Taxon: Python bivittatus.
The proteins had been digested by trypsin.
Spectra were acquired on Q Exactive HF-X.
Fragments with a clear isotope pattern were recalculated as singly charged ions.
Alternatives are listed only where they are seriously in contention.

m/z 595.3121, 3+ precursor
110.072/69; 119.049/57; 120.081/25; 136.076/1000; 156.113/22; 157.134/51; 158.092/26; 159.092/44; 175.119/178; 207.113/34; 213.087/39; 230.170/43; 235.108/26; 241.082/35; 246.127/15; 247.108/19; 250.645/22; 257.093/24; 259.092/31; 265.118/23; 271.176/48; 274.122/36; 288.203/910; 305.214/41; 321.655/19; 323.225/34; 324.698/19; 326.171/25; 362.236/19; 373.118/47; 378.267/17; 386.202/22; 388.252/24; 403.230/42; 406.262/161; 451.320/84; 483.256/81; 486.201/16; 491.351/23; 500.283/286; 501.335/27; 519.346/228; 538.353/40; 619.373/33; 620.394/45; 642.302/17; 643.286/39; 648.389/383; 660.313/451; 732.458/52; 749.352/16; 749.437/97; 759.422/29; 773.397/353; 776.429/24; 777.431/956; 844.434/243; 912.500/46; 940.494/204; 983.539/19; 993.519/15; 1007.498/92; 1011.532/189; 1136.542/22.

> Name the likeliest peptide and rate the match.
[TMTpro]-TLEEYAIC[Carbamidomethyl]PDLR
Estimated probability: 0.99

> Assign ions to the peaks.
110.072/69 ?; 119.049/57 ?; 120.081/25 ?; 136.076/1000 imm(Y); 156.113/22 ?; 157.134/51 ?; 158.092/26 y1-17; 159.092/44 ?; 175.119/178 y1; 207.113/34 int YA-28; 213.087/39 int PD; 230.170/43 ?; 235.108/26 int YA; 241.082/35 int EE-18; 246.127/15 int IC[Carbamidomethyl]-28; 247.108/19 ?; 250.645/22 y4(2+); 257.093/24 ?; 259.092/31 int EE; 265.118/23 ?; 271.176/48 y2-17; 274.122/36 int IC[Carbamidomethyl]; 288.203/910 y2; 305.214/41 whole tag; 321.655/19 y5-18(2+); 323.225/34 ?; 324.698/19 ?; 326.171/25 int PDL; 362.236/19 ?; 373.118/47 int C[Carbamidomethyl]PD; 378.267/17 a1; 386.202/22 y3-17; 388.252/24 ?; 403.230/42 y3; 406.262/161 b1; 451.320/84 ?; 483.256/81 y4-17; 486.201/16 int IC[Carbamidomethyl]PD; 491.351/23 a2; 500.283/286 y4; 501.335/27 b2-18; 519.346/228 b2; 538.353/40 ?; 619.373/33 ?; 620.394/45 a3; 642.302/17 y5-18; 643.286/39 y5-17; 648.389/383 b3; 660.313/451 y5; 732.458/52 ?; 749.352/16 ?; 749.437/97 a4; 759.422/29 b4-18; 773.397/353 y6; 776.429/24 ?; 777.431/956 b4; 844.434/243 y7; 912.500/46 a5; 940.494/204 b5; 983.539/19 a6; 993.519/15 b6-18; 1007.498/92 y8; 1011.532/189 b6; 1136.542/22 y9.

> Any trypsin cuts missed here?
No missed cleavages.

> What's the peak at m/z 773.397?
m/z 773.397, ion y6, the last 6 residues (ICPDLR), charge 1+.